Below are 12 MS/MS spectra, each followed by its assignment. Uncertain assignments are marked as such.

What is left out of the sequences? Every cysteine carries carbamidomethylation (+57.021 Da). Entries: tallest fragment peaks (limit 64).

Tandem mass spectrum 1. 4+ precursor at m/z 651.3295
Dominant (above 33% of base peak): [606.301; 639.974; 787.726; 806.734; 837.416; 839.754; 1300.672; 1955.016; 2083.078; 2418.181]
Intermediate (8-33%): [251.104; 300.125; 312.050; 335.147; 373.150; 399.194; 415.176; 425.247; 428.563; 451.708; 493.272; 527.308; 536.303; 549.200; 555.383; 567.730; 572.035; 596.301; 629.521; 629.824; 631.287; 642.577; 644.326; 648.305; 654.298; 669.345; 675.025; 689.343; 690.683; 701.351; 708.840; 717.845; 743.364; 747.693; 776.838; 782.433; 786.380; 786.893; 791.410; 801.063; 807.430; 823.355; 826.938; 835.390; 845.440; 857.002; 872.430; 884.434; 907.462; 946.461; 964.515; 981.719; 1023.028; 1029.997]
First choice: ALGDYQGVKVHACVGGTSVREDQR
Estimated probability: 0.90
Observed mass: 2601.289 Da
Order taken from the database: A1-L2, D4-Y5, G7-V10, A12-R24
Labelled peaks: b6-NH3+ = 631.287, b6+ = 648.305, y13-H2O++ = 708.840, y13++ = 717.845, y14++ = 786.380, y21+++ = 787.726, y22+++ = 806.734, y7-NH3+ = 872.430, y18+ = 1955.016, y19+ = 2083.078, y22+ = 2418.181

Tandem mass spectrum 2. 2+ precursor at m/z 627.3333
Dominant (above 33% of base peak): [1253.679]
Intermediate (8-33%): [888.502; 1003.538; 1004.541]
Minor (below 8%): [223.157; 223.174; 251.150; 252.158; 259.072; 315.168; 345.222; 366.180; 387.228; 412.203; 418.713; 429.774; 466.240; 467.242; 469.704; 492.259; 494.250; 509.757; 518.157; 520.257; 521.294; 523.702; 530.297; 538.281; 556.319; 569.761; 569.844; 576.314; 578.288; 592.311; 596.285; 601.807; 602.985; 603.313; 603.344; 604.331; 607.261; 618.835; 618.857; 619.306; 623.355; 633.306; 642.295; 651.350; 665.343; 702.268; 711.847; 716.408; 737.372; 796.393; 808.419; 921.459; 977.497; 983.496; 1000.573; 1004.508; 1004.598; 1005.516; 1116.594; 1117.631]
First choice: HIDATLGSGNLR
Estimated probability: 0.90
Observed mass: 1252.652 Da
Order taken from the database: A4-T5, G7-R12
Labelled peaks: a2+ = 223.157, b2+ = 251.150, b3+ = 366.180, b5-H2O+ = 520.257, y6+ = 603.313, a6+ = 623.355, b6+ = 651.350, y7+ = 716.408, y9+ = 888.502, y11+ = 1116.594

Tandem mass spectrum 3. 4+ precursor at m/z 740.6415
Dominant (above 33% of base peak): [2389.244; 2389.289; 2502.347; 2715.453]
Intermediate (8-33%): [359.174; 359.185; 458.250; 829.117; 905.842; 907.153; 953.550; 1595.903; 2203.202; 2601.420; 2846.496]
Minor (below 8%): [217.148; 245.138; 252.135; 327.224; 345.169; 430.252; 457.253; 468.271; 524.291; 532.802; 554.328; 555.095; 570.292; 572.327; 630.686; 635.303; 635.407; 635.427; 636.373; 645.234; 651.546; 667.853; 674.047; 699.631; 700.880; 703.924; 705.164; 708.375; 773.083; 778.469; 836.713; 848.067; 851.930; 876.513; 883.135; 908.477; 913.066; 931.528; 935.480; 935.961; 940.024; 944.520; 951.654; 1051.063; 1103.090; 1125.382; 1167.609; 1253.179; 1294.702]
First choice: IMNVLGEPIDERGEIKTEHYLPIHR
Estimated probability: 0.90
Observed mass: 2958.537 Da
Order taken from the database: G6-E7, P8-E18, H19-Y20, L21-R25
Labelled peaks: b2+ = 245.138, b3+ = 359.185, a4+ = 430.252, b4+ = 458.250, y7++ = 468.271, y5+ = 635.407, y18+ = 2203.202, y20+ = 2389.244, y21+ = 2502.347, y22+ = 2601.420, y23+ = 2715.453, y24+ = 2846.496

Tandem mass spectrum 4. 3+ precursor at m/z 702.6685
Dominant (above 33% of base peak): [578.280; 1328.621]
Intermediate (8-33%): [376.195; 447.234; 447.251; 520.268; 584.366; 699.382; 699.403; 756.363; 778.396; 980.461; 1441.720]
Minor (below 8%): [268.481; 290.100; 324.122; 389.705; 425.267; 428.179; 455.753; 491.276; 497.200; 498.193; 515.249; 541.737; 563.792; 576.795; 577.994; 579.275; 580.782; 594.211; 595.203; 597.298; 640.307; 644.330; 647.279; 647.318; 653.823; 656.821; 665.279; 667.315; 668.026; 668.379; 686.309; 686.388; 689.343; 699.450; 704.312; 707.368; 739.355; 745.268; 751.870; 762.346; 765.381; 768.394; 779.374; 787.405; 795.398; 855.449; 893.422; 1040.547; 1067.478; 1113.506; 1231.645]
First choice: GKVWLDPNESSDISMANSR
Estimated probability: 0.99
Observed mass: 2104.984 Da
Order taken from the database: G1-L5, P7-N8, N17-R19
Labelled peaks: internal-SSD = 290.100, y3+ = 376.195, y7++ = 389.705, internal-PNES = 428.179, y4+ = 447.234, b8++ = 455.753, b9++ = 520.268, b10++ = 563.792, y5+ = 578.280, b5+ = 584.366, y12-NH3++ = 647.279, b6+ = 699.382, y13++ = 704.312, b14-NH3++ = 756.363, y7+ = 778.396, y8+ = 893.422, y9+ = 980.461, y10+ = 1067.478, b12+ = 1328.621, b13+ = 1441.720

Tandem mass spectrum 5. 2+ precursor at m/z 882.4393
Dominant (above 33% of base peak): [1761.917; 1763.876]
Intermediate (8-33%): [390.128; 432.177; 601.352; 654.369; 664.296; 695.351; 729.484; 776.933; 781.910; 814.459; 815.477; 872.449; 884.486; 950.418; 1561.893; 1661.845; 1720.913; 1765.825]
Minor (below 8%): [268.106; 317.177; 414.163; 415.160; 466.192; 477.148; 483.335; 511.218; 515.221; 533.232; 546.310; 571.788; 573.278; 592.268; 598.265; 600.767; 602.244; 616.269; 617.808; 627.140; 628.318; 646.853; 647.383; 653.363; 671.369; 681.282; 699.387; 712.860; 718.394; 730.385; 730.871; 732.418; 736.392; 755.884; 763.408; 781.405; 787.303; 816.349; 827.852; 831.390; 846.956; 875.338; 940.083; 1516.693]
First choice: TSDGATSTSAAAAAAAAAAAR
Estimated probability: 0.60
Observed mass: 1762.864 Da
Labelled peaks: b5-H2O+ = 414.163, b5+ = 432.177, b6-H2O+ = 515.221, b6+ = 533.232, y7+ = 601.352, b7-H2O+ = 602.244, y18++ = 730.871, y10+ = 814.459, b11+ = 950.418, parent+ = 1763.876

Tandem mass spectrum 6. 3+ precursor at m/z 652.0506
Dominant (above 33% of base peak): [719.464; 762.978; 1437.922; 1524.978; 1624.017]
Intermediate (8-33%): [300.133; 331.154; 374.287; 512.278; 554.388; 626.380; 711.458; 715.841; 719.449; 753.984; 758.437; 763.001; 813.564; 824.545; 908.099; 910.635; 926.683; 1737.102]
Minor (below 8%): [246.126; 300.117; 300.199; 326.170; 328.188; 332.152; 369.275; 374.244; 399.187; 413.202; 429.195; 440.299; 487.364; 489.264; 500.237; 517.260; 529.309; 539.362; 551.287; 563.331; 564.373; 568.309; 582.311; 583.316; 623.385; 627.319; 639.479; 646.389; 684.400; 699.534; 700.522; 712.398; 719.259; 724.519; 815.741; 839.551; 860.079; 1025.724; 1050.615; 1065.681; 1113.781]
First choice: GCIVSPDLSVLNLVIVKK
Estimated probability: 0.90
Observed mass: 1953.130 Da
Order taken from the database: G1-C2, P6-S9, V10-L11, N12-V14, I15-K18
Labelled peaks: internal-VSPD = 399.187, y4+ = 487.364, internal-PDLSV = 512.278, y13++ = 719.464, y14++ = 762.978, y7+ = 813.564, y9+ = 1025.724, y13+ = 1437.922, y15+ = 1624.017, y16+ = 1737.102

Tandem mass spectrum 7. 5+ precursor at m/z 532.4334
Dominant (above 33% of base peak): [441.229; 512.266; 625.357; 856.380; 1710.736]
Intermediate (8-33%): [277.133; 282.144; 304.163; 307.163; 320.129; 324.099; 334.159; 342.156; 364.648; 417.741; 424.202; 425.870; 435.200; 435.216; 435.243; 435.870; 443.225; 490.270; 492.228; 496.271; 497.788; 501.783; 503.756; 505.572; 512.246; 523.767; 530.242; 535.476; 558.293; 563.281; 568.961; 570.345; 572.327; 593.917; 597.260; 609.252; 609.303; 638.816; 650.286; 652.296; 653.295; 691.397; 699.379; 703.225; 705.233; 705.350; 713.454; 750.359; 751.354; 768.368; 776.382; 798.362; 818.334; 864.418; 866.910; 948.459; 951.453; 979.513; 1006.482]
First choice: HRGPDWSGLHCYEDCYLAHER
Estimated probability: 0.90
Observed mass: 2657.131 Da
Order taken from the database: H1-D5, W6-L9, H10-C11, Y12-E13, C15-Y16, E20-R21
Labelled peaks: b5++ = 282.144, y2+ = 304.163, b3-NH3+ = 334.159, y3-NH3+ = 424.202, b11+++ = 435.200, y3+ = 441.229, b9++ = 503.756, y4+ = 512.266, b10-H2O++ = 563.281, y5+ = 625.357, b11++ = 652.296, b13++ = 798.362, y12-NH3++ = 818.334, y7+ = 948.459, b9+ = 1006.482, b14+ = 1710.736

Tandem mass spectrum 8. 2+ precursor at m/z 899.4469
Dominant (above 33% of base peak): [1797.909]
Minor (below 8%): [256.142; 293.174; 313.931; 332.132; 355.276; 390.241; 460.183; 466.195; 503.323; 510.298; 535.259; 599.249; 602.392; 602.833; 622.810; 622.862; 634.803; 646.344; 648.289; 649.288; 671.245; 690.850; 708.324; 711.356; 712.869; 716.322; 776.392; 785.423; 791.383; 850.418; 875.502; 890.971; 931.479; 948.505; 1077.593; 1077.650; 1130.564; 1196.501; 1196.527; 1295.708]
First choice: FVMESGAKGCEVIVSGK
Estimated probability: 0.90
Observed mass: 1796.879 Da
Order taken from the database: F1-V2, M3-E4, G6-K8, G9-E11, V14-K17
Labelled peaks: y4+ = 390.241, y5+ = 503.323, y6+ = 602.392, y12++ = 602.833, y13++ = 646.344, b12++ = 648.289, y15++ = 776.392, b8+ = 850.418, y9-NH3+ = 931.479, y9+ = 948.505, b11+ = 1196.501, parent+ = 1797.909

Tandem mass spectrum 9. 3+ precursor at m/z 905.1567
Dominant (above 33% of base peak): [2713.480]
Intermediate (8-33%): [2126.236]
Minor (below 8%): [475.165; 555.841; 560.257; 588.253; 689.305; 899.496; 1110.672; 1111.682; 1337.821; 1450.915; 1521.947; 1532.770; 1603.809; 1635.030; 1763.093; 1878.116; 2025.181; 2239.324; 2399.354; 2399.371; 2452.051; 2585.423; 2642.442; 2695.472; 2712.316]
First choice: AGGECLTFDQLALRAPLGQNTVLLR
Estimated probability: 0.99
Observed mass: 2712.448 Da
Order taken from the database: G3-E4, P16-R25
Labelled peaks: b5+ = 475.165, y10++ = 555.841, a6+ = 560.257, b6+ = 588.253, b7+ = 689.305, parent-NH3+++ = 899.496, y10+ = 1110.672, y10+ iso1 = 1111.682, y12+ = 1337.821, y13+ = 1450.915, y14+ = 1521.947, b14+ = 1532.770, b15+ = 1603.809, y15+ = 1635.030, y16+ = 1763.093, y17+ = 1878.116, y18+ = 2025.181, y19+ = 2126.236, y20+ = 2239.324, y21+ = 2399.354, y23+ = 2585.423, y24+ = 2642.442, parent+ = 2713.480

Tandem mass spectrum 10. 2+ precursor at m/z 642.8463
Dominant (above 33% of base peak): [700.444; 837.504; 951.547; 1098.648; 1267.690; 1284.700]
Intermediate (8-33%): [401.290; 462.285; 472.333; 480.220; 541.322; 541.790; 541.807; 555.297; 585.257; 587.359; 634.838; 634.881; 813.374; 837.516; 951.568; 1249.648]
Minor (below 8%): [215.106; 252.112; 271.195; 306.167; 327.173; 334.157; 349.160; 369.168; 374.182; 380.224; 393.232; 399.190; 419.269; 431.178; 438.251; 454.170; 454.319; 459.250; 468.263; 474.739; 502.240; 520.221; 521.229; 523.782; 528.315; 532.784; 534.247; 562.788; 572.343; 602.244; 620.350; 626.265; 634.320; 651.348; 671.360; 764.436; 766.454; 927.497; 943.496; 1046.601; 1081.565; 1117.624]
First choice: WFNHIDALLR
Estimated probability: 0.99
Observed mass: 1283.678 Da
Order taken from the database: W1-F2, L8-R10
Labelled peaks: a2+ = 306.167, b2+ = 334.157, y3+ = 401.290, b3-NH3+ = 431.178, y4-H2O+ = 454.319, y4+ = 472.333, b4+ = 585.257, y5+ = 587.359, y6+ = 700.444, b6+ = 813.374, y7+ = 837.504, y8+ = 951.547, parent+ = 1284.700

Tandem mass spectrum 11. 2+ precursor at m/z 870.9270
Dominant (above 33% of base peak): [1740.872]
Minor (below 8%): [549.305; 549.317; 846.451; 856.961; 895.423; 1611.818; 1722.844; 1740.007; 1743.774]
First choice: RTVQFVDWCPTGFK
Estimated probability: 0.60
Observed mass: 1739.839 Da
Labelled peaks: y5+ = 549.305, b7+ = 846.451, y7+ = 895.423

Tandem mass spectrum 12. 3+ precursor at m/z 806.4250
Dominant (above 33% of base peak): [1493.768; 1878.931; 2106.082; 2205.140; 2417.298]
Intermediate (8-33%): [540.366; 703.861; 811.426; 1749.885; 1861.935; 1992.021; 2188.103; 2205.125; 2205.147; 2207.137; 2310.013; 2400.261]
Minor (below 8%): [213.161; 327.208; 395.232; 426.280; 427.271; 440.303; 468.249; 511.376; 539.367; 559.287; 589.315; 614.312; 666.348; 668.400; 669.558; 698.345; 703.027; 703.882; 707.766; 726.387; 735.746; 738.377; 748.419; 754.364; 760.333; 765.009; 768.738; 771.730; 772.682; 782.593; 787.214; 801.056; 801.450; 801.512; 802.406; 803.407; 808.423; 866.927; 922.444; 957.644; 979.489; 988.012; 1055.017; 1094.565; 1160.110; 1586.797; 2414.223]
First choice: VLVNIEQQSPDIAQGVHGHFTK
Estimated probability: 0.90
Observed mass: 2416.253 Da
Order taken from the database: V1-L2, P10-V16, G18-H19, F20-K22
Labelled peaks: b2+ = 213.161, internal-LVN = 327.208, y3+ = 395.232, b4+ = 426.280, b5+ = 539.367, y5+ = 589.315, b6+ = 668.400, y13++ = 703.861, y6+ = 726.387, y14-H2O++ = 738.377, y15-H2O++ = 802.406, y7-NH3+ = 808.423, y15++ = 811.426, y16-NH3++ = 866.927, y18-NH3++ = 988.012, y20-NH3++ = 1094.565, y14+ = 1493.768, y16+ = 1749.885, y17+ = 1878.931, y18+ = 1992.021, y19+ = 2106.082, y20-NH3+ = 2188.103, y20+ = 2205.125

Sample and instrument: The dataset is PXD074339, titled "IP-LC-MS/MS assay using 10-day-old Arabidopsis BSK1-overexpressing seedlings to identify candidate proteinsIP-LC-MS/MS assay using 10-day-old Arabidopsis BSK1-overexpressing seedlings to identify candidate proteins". The sample was taken from Arabidopsis thaliana. Experimental condition: material: seedlings; time: 10 days; extract: anti-GFP immunoprecipitation. Protease: trypsin. Which instrument and fragmentation? timsTOF Pro and CID.